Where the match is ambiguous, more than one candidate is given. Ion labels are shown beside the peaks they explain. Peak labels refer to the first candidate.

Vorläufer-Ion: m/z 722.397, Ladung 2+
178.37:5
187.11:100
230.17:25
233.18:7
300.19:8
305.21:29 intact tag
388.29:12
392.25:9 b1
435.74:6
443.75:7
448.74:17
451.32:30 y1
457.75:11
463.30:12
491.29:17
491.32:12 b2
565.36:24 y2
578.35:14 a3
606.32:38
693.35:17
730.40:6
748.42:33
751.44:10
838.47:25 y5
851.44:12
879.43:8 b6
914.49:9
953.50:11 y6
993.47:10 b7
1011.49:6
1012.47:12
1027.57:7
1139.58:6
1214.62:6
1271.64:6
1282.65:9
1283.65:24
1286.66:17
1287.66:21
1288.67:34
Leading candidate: (+304.21)-SVDEGSNK(+304.21) (confidence 0.98)
PTMs: a TMTpro tag on the N-terminus and a TMTpro tag on K8; Matched intensity: 26%; Bonds covered: 5 of 7; Protein: E3 ubiquitin-protein ligase MYCBP2 (Mycbp2, Q7TPH6); Position in protein: 3031-3038; Species: Mus musculus; Stretches of unproven order: E4-S6

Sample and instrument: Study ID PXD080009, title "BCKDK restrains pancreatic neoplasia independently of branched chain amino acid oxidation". Species: Mus musculus. Proteolysis was carried out with trypsin. MS2 spectra: HCD, acquired on Orbitrap Fusion Lumos.